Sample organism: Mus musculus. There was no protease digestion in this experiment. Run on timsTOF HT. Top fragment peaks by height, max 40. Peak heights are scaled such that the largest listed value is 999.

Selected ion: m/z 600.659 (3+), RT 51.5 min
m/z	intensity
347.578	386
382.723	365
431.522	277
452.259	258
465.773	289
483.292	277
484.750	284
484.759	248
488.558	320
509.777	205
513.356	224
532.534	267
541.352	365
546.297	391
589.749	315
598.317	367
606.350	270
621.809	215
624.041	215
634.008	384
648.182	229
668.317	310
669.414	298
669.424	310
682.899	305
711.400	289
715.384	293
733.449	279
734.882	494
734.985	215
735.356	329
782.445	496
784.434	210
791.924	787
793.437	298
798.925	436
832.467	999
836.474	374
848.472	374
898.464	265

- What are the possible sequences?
  ASRLLQYADALEHLLS
Probability correct: 99%

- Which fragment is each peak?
  598.317 is y5, 711.400 is y6 +L, 782.445 is y7 +A, 484.759 is y9(2+) +AD, 541.352 is b5, 669.414 is b6 +Q, 832.467 is b7 +Y, 452.259 is b8(2+) +A, 509.777 is b9(2+) +D, 734.882 is b13(2+), 382.723 is y7-H2O(2+), 621.809 is y11-NH3(2+), 513.356 is a5

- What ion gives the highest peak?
  m/z 832.467 is identified as b7, representing the first 7 residues (ASRLLQY), charge 1+.